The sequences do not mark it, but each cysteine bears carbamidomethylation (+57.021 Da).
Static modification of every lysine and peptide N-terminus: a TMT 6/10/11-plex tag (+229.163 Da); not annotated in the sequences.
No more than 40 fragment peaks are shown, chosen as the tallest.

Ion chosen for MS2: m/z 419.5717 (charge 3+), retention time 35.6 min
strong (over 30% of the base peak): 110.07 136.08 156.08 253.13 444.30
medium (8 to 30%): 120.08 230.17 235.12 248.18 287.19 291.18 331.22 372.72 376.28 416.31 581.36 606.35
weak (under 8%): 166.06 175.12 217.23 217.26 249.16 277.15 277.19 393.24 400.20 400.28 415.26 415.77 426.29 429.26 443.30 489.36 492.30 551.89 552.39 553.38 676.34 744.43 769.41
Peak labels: 110.07 = imm H | 120.08 = imm F | 136.08 = imm Y | 156.08 = y1 | 230.17 = cleaved tag | 235.12 = y2-H2O | 249.16 = int. YI-CO | 253.13 = y2 | 277.15 = int. YI | 291.18 = b3²⁺ | 331.22 = b1 | 372.72 = b4²⁺ | 400.20 = y3 | 416.31 = a2 | 426.29 = b2-H2O | 429.26 = b5²⁺ | 444.30 = b2 | 581.36 = b3 | 676.34 = y5 | 744.43 = b4
Putative peptide: TIHYIFPH
Probability correct: 99%
Formula: C59[13C]4H90N13[15N]O13
Matched intensity: 77%
Cleavages seen: 7 of 7
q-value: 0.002
Protein match: Protein piccolo (Pclo, Q9JKS6)
Position in protein: 4433-4440
Neutral mass: 1255.693 Da
Cleavage: one end was not made by the enzyme

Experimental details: In terms of species, the sample is from Rattus norvegicus. Recorded for this sample: material: adenohypophysis; multiplexed conditions: negative control and GnRH (gonadorelin) treated. Proteolysis was carried out with trypsin. How were the spectra acquired? On Q Exactive HF, using HCD.